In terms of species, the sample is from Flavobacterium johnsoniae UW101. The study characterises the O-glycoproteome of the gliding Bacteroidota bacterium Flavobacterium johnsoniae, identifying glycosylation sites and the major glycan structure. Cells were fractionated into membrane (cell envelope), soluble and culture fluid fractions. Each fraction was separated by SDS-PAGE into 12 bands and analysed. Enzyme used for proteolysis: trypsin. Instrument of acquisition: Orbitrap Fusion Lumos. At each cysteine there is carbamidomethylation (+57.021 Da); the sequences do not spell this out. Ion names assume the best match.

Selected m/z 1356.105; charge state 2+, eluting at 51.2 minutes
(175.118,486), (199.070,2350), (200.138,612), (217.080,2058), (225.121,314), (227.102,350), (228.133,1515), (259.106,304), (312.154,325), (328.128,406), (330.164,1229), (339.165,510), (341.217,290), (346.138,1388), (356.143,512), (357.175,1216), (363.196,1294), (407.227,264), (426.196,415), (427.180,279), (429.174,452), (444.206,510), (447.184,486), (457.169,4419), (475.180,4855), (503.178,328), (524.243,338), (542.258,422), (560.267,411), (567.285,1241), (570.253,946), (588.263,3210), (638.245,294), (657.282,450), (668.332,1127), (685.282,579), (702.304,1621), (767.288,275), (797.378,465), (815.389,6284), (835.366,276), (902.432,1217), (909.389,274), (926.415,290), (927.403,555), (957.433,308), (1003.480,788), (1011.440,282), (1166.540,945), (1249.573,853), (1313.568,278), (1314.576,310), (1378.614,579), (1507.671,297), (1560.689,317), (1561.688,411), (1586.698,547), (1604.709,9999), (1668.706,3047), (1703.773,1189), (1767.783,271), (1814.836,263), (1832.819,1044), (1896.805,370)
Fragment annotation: {"y1": 175.12, "int. SE-H2O": 199.07, "int. LN-CO": 200.14, "int. SE": 217.08, "int. PE": 227.10, "int. LN": 228.13, "b2": 259.11, "int. SEL-H2O": 312.15, "b3-H2O": 328.13, "int. SEL": 330.16, "int. ELN-H2O": 339.17, "int. LNI": 341.22, "b3": 346.14, "int. PEE": 356.14, "int. ELN": 357.18, "y3": 363.20, "int. SELN": 444.21, "a4": 447.18, "b4-H2O": 457.17, "b4": 475.18, "int. PEEM[+15.9949]": 503.18, "a5": 560.27, "y5": 567.29, "b5-H2O": 570.25, "b5": 588.26, "y6": 668.33, "b6-NH3": 685.28, "b6": 702.30, "int. PEEM[+15.9949]YT": 767.29, "b7-H2O": 797.38, "b7": 815.39, "y8": 902.43, "b8-H2O": 926.42, "b8-NH3": 927.40, "y9": 1003.48, "y10": 1166.54, "y11-CH4SO": 1249.57, "y11": 1313.57, "y11 isotope": 1314.58, "y12-CH4SO": 1378.61, "y14-CH4SO": 1604.71, "y14": 1668.71, "y15-CH4SO": 1703.77, "y15": 1767.78, "y16-CH4SO": 1832.82, "b16": 1896.81}
First choice: [-17.0265]-QFSELNIEVPEEM[+15.9949]YTSFTGFSTR
Estimated confidence: 99%
Lower-ranked matches: none
Share of listed intensity explained: 91%; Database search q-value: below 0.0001; Source protein: HAD-superfamily hydrolase, subfamily IA, variant 3 (Fjoh_2777, A5FG63); Residues: 27-49; Stretches of unproven order: Q1-F2, P10-E12, G19-F20, S21-T22